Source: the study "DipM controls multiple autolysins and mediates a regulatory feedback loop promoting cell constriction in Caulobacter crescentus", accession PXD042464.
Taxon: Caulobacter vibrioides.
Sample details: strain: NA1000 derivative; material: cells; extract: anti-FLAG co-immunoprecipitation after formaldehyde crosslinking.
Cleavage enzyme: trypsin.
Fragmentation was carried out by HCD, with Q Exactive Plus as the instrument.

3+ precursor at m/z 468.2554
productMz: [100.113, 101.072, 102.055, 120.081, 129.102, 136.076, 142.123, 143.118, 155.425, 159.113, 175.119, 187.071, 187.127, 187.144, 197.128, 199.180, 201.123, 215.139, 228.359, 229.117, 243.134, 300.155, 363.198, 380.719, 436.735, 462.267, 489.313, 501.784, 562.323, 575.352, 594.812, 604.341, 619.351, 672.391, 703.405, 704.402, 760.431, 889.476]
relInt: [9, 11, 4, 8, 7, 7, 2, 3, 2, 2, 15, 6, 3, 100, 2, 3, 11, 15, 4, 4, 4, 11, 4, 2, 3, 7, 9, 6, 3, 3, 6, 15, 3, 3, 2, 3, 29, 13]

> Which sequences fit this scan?
TIADLEGVDSVKR
Confidence in the match: very strong, 99%

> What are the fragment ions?
102.055 (Imm-E), 175.119 (y1), 187.071 (internal AD), 187.144 (a2), 197.128 (b2-H2O), 201.123 (internal DL-CO), 215.139 (b2), 229.117 (internal DL), 243.134 (internal LE), 300.155 (internal IAD), 380.719 (y7++), 489.313 (y4), 501.784 (y9++), 594.812 (y11++), 604.341 (y5), 703.405 (y6), 760.431 (y7), 889.476 (y8)

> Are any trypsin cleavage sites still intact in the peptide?
Uncut after K12; total 1.

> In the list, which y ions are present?
y1, y4, y5, y6, y7, y8, y9 and y11.